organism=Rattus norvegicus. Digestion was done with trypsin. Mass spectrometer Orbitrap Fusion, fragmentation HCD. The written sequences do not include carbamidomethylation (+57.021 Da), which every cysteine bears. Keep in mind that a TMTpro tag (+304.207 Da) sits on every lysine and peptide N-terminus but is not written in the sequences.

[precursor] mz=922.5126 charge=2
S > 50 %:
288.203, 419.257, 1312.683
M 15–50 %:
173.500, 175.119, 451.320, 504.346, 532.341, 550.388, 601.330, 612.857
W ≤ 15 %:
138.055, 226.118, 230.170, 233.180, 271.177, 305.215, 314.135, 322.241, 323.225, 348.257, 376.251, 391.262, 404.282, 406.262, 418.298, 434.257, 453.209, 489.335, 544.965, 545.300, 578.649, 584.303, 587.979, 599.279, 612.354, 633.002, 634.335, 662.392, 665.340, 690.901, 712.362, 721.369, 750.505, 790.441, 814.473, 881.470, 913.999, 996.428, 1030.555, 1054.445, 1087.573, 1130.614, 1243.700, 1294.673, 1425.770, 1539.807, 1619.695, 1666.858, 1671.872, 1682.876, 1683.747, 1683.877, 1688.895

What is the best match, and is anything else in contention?
NIPQGTSQIPTDLR, confident

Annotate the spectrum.
175.119 y1, 288.203 y2, 601.330 y5, 1030.555 y9, 1087.573 y10, 1312.683 y12, 1425.770 y13, 419.257 b1, 532.341 b2, 814.473 b5, 1130.614 b8, 1243.700 b9, 271.177 y2-NH3, 584.303 y5-NH3, 1294.673 y12-H2O, 1539.807 b12-NH3, 391.262 a1, 504.346 a2, 913.999 precursor-NH3²⁺, 226.118 PQ internal, 314.135 PTD internal, 599.279 PQGTSQ internal, 305.215 intact tag

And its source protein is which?
Guanylate cyclase soluble subunit alpha-2 (Gucy1a2, Q9WVI4), residues 302 to 315.

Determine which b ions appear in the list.
b1, b2, b5, b8 and b9.